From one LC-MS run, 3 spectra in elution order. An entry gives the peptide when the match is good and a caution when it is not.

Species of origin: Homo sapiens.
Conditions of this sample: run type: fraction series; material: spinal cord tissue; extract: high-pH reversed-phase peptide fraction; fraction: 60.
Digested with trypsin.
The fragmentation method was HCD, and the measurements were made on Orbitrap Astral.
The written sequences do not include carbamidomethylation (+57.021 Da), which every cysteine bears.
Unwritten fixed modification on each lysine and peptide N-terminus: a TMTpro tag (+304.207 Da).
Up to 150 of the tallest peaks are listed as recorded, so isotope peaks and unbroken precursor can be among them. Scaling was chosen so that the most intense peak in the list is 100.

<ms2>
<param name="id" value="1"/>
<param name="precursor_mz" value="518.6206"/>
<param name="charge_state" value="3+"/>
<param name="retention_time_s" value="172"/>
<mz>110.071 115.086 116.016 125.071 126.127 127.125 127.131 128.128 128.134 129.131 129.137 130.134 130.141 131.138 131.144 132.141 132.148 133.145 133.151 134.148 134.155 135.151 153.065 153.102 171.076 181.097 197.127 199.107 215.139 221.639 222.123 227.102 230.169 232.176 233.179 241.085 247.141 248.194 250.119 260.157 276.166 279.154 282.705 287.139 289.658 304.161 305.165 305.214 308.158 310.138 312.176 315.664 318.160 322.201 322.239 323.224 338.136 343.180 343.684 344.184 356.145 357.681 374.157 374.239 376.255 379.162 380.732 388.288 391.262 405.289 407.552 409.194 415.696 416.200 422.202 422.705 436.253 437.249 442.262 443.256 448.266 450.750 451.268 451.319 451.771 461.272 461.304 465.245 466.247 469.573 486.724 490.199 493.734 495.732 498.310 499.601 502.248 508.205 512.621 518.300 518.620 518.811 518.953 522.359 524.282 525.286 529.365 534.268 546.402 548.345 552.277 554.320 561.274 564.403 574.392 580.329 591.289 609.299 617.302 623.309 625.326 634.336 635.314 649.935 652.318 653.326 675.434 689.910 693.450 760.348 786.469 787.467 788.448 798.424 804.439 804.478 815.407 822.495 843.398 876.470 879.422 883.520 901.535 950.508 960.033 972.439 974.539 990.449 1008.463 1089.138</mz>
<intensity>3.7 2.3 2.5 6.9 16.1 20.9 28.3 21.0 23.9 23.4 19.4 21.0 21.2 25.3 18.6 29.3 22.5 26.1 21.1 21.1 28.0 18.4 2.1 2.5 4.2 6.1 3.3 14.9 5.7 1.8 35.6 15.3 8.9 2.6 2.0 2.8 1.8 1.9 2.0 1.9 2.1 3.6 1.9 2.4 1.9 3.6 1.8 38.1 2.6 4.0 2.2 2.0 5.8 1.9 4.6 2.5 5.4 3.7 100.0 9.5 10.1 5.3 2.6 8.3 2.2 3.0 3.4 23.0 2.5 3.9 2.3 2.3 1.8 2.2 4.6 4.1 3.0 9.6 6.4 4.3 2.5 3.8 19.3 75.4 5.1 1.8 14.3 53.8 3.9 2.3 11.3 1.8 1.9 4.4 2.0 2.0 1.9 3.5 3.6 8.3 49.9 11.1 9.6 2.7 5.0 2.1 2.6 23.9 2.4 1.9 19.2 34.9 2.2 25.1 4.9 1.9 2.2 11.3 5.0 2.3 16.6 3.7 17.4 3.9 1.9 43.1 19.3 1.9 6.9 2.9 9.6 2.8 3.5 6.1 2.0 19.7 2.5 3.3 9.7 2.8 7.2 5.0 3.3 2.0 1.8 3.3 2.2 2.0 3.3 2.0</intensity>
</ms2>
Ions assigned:
126.127 → tag reporter
127.125 → tag reporter
127.131 → tag reporter
128.128 → tag reporter
128.134 → tag reporter
129.131 → tag reporter
129.137 → tag reporter
130.134 → tag reporter
130.141 → tag reporter
131.138 → tag reporter
131.144 → tag reporter
132.141 → tag reporter
132.148 → tag reporter
133.145 → tag reporter
133.151 → tag reporter
134.148 → tag reporter
134.155 → tag reporter
135.151 → tag reporter
181.097 → internal TP-H2O
199.107 → internal TP
282.705 → y2++
305.214 → cleaved tag
310.138 → internal TPE[Dehydrated]
338.136 → internal PE[Dehydrated]E
437.249 → a1+
442.262 → y5-H2O++
451.268 → y5++
451.319 → y1+
451.771 → y5++ M+1
465.245 → b1+
466.247 → b1+ M+1
512.621 → parent-H2O+++
518.620 → parent+++
518.953 → parent+++ M+1
524.282 → a2+
525.286 → a2+ M+1
534.268 → b2-H2O+
552.277 → b2+
564.403 → y2+
625.326 → a3+
635.314 → b3-H2O+
653.326 → b3+
675.434 → y3-H2O+
693.450 → y3+
786.469 → y4-H2O+
787.467 → y4-H2O+ M+1
804.478 → y4+
843.398 → b5-H2O+
883.520 → y5-H2O+
901.535 → y5+
972.439 → b6-H2O+
990.449 → b6+
Interpretation: CSTPE[Dehydrated]EIK
Confidence in the match: 45%
Other candidates: CSTPEE[Dehydrated]IK (prob. 45%)
Same sequence; the site is what is uncertain.

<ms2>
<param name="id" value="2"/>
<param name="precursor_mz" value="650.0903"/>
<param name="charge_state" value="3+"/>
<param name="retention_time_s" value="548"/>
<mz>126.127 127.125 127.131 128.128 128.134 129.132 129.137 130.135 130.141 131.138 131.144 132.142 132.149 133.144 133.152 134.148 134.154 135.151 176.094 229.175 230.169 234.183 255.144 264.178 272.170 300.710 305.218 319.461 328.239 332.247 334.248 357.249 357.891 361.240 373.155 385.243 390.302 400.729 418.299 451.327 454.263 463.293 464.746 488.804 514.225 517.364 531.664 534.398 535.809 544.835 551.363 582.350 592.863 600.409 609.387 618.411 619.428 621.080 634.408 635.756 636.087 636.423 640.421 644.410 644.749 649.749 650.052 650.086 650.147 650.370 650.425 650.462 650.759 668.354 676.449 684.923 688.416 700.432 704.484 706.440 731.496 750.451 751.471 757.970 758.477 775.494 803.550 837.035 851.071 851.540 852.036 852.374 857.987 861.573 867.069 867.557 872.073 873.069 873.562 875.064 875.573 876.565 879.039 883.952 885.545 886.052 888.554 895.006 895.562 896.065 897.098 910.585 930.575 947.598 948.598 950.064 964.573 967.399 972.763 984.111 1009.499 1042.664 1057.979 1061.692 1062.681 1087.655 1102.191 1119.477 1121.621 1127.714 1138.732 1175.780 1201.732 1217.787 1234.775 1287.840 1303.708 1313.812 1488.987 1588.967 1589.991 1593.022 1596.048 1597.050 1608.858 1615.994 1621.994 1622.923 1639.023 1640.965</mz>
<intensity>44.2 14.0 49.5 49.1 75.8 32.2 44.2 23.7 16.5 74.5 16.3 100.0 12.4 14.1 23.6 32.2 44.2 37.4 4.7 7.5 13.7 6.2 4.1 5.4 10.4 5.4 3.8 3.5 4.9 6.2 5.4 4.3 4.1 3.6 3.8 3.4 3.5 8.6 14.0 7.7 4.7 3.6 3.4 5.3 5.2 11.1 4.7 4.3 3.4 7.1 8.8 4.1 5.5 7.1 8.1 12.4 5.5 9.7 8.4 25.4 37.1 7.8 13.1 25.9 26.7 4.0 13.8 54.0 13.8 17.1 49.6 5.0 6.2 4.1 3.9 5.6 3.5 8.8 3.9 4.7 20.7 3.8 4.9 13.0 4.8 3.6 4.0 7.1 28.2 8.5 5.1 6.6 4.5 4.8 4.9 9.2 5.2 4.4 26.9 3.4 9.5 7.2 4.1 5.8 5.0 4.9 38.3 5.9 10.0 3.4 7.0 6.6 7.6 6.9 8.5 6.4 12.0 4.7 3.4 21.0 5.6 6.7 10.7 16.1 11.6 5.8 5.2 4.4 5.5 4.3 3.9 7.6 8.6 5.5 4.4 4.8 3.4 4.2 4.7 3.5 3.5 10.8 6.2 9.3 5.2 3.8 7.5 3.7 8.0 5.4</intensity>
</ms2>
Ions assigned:
126.127 → tag reporter
127.125 → tag reporter
127.131 → tag reporter
128.128 → tag reporter
128.134 → tag reporter
129.132 → tag reporter
129.137 → tag reporter
130.135 → tag reporter
130.141 → tag reporter
131.138 → tag reporter
131.144 → tag reporter
132.142 → tag reporter
132.149 → tag reporter
133.144 → tag reporter
133.152 → tag reporter
134.148 → tag reporter
134.154 → tag reporter
135.151 → tag reporter
255.144 → y2-NH3+
272.170 → y2+
390.302 → a1+
418.299 → b1+
517.364 → b2+
600.409 → b3-H2O+
618.411 → b3+
704.484 → y3+
731.496 → b4+
803.550 → y4+
930.575 → y6-NH3+
947.598 → y6+
948.598 → y6+ M+1
1127.714 → b8-NH3+
Interpretation: LVTIIRSGVKPR picked at isotope +1
Confidence in the match: 85%
Other candidates: something else (prob. 15%)

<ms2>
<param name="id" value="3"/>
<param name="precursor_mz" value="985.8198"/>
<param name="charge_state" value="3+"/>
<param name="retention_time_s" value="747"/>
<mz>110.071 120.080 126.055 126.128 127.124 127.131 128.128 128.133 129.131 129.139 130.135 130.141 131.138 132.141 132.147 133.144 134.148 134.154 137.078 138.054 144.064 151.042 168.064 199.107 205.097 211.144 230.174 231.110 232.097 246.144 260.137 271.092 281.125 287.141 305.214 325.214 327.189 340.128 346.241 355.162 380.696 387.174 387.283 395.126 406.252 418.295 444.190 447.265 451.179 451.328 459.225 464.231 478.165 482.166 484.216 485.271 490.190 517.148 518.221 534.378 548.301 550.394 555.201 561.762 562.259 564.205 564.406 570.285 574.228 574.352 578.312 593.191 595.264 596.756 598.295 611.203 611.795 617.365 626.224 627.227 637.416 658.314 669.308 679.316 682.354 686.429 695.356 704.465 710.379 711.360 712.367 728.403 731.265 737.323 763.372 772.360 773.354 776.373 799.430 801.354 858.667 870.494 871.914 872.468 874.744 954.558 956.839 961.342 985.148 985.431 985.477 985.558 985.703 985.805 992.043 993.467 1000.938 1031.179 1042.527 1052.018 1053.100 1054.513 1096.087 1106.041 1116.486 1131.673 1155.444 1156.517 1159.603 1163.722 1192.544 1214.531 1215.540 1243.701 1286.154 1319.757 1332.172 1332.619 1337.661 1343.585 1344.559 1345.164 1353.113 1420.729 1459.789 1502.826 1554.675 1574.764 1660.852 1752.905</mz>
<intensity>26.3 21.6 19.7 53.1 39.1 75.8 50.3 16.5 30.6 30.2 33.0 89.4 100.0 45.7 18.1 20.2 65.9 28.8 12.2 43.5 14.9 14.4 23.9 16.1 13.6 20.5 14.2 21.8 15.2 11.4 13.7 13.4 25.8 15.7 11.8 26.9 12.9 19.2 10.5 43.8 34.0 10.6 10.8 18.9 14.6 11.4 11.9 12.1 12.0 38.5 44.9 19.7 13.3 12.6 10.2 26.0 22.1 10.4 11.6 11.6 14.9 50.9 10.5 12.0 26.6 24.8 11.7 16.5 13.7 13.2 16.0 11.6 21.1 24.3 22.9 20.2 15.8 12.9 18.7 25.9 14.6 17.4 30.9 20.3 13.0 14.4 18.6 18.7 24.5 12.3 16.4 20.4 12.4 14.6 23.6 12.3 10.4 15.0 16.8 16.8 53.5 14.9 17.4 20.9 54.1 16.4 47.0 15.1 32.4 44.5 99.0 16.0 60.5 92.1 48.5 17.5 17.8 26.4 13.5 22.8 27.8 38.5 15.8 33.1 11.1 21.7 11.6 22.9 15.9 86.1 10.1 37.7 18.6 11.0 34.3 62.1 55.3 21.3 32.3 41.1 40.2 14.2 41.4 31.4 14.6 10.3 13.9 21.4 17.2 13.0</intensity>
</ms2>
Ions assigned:
120.080 → imm F
126.128 → tag reporter
127.124 → tag reporter
127.131 → tag reporter
128.128 → tag reporter
128.133 → tag reporter
129.131 → tag reporter
129.139 → tag reporter
130.135 → tag reporter
130.141 → tag reporter
131.138 → tag reporter
132.141 → tag reporter
132.147 → tag reporter
133.144 → tag reporter
134.148 → tag reporter
134.154 → tag reporter
305.214 → cleaved tag
451.328 → y1+
548.301 → b2+
550.394 → y2+
637.416 → y3+
711.360 → b3+
712.367 → b3+ M+1
954.558 → y6+
1054.513 → b6+
1214.531 → b7+
1215.540 → b7+ M+1
1343.585 → b8+
Interpretation: NEYDDLCEPEQFGVVMSSVK picked at isotope +1
Confidence in the match: 75%
Other candidates: something else (prob. 25%)